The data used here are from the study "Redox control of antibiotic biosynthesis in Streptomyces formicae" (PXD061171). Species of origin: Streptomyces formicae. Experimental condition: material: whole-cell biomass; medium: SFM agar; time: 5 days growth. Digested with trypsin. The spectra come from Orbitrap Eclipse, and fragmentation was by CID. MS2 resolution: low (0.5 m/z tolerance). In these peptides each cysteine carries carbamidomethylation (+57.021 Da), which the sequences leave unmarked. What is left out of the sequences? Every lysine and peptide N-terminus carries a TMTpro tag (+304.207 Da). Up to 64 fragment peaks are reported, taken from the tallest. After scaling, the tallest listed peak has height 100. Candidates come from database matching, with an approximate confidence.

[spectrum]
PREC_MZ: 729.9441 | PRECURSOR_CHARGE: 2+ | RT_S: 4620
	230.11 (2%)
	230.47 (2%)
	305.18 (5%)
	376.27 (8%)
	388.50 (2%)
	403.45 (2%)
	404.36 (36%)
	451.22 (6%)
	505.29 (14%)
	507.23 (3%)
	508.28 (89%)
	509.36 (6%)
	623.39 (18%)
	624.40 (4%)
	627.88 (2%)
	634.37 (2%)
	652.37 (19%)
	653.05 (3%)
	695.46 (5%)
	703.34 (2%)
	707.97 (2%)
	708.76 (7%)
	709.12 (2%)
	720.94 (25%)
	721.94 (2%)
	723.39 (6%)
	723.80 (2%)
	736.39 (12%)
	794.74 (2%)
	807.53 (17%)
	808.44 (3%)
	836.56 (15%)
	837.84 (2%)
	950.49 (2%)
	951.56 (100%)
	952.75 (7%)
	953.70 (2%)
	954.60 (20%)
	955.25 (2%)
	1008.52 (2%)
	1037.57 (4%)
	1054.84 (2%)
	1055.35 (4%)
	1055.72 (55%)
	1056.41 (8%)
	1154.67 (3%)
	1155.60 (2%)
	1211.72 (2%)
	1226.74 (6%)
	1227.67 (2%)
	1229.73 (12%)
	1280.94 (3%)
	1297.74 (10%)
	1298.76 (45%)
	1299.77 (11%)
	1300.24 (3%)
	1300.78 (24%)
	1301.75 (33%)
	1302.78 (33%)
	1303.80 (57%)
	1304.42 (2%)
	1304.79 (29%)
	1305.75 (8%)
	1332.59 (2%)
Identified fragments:
ion	m/z
a1	376.27
b1	404.36
y1	451.22
b2	505.29
y2	508.28
y2 M+1	509.36
y3	623.39
b3-H2O	634.37
b3	652.37
a4	695.46
precursor-H2O++	720.94
b4	723.39
y4	736.39
y5	807.53
y5 M+1	808.44
b5	836.56
b6	951.56
b6 M+1	952.75
y6	954.60
y7-H2O	1037.57
y7	1055.72
Leading candidate: VTFALDGK (almost certain, 99%)
Mods: only the fixed ones; Elemental formula: C55[13C]14H113N11[15N]4O18; Monoisotopic mass: 1457.8739 Da; Mass error: -0.2 ppm; Explained intensity: 57%; Cleavages seen: 7 of 7; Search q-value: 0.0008; Precursor neutral mass: 1457.874 Da; Termini: one end was not made by the enzyme; Stretches of unproven order: none